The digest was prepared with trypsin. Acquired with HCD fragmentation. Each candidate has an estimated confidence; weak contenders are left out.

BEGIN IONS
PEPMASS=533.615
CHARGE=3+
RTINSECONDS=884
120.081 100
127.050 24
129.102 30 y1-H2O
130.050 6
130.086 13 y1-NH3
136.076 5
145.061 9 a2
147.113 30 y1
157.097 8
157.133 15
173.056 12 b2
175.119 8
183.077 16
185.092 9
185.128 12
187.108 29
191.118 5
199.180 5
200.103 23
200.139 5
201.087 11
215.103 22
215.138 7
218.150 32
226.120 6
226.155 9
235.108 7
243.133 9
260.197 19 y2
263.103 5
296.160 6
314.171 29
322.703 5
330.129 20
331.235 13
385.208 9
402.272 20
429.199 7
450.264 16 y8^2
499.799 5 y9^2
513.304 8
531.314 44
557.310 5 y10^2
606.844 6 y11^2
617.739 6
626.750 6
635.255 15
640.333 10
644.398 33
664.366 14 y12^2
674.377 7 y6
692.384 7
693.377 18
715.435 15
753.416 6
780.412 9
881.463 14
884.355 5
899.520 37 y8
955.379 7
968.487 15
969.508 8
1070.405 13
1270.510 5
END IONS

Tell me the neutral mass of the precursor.
A neutral mass of 1597.823 Da follows from (m/z − 1.00728) × 3.

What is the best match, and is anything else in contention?
#1 GDVDVDVPKLEGDLK (prob. 99%)